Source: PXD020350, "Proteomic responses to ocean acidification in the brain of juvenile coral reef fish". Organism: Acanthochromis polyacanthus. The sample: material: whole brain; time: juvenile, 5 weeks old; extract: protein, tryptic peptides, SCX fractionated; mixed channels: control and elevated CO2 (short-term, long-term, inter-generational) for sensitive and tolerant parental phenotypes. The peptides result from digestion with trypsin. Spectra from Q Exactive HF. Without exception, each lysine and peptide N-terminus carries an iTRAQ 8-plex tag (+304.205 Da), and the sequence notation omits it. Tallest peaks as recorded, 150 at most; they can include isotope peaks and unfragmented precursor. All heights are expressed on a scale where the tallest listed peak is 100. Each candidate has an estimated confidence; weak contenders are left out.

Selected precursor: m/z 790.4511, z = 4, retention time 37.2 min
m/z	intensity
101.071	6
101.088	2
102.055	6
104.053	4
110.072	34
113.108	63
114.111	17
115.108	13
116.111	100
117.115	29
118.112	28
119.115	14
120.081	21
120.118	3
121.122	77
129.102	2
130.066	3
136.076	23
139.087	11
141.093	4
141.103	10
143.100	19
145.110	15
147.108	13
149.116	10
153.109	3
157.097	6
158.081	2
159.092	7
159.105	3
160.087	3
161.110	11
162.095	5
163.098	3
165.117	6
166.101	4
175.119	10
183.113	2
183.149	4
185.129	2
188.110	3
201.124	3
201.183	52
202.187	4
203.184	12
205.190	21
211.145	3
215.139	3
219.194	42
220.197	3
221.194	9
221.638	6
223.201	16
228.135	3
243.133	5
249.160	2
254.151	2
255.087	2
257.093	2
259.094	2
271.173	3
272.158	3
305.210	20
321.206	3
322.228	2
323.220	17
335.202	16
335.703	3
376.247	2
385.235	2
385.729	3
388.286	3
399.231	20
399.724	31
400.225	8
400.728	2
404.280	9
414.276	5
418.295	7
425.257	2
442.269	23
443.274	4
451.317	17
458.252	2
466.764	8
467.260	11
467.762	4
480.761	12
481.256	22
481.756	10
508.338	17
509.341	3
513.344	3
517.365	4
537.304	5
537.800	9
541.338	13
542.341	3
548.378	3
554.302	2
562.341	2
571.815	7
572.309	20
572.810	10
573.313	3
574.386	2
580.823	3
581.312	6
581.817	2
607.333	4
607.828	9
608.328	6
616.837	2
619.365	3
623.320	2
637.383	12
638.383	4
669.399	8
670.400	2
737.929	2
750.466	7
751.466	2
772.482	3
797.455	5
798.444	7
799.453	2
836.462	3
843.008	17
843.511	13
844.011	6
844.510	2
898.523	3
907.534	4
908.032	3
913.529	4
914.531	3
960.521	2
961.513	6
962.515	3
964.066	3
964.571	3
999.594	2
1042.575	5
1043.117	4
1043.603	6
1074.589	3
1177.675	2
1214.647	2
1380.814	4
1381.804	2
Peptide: HVQQ(deam)YLSALEPLKEYLEGK - very likely, 90%
Modifications: deamidation on Q4; Chemical formula: C124[13C]21H232N33[15N]3O41; Matched intensity: 61%; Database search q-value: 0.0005; Protein's organism: Acanthochromis polyacanthus; Measured neutral mass: 3157.775 Da; Stretches of unproven order: P11-L12
Fragment matches:
451.317: y1
508.338: y2
637.383: y3
750.466: y4
913.529: y5
1042.575: y6
737.929: y7++
843.008: y9++
562.341: y9+++
907.534: y10++
964.066: y11++
999.594: y12++
1043.117: y13++
442.269: b1
221.638: b1++
541.338: b2
271.173: b2++
669.399: b3
335.202: b3++
798.444: b4
399.724: b4++
961.513: b5
481.256: b5++
1074.589: b6
537.800: b6++
581.312: b7++
616.837: b8++
619.365: y3-H2O
898.523: y10-H2O++
572.309: b7-H2O++
1214.647: b8-H2O
607.828: b8-H2O++
414.276: a1
513.344: a2
254.151: internal LSA-H2O
272.158: internal LSA
772.482: internal EPLK
101.071: imm Q
102.055: imm E
110.072: imm H
136.076: imm Y
305.210: cleaved tag
113.108: tag reporter
114.111: tag reporter
115.108: tag reporter
116.111: tag reporter
117.115: tag reporter
118.112: tag reporter
119.115: tag reporter
120.118: tag reporter
121.122: tag reporter
335.703: b3++ isotope
400.225: b4++ isotope
400.728: b4++ 2nd isotope
443.274: b1 isotope
481.756: b5++ isotope
509.341: y2 isotope
542.341: b2 isotope
572.810: b7-H2O++ isotope
573.313: b7-H2O++ 2nd isotope
581.817: b7++ isotope
608.328: b8-H2O++ isotope
638.383: y3 isotope
670.400: b3 isotope
751.466: y4 isotope
799.453: b4 isotope
843.511: y9++ isotope
844.011: y9++ 2nd isotope
844.510: y9++ 3rd isotope
908.032: y10++ isotope
914.531: y5 isotope
962.515: b5 isotope
964.571: y11++ isotope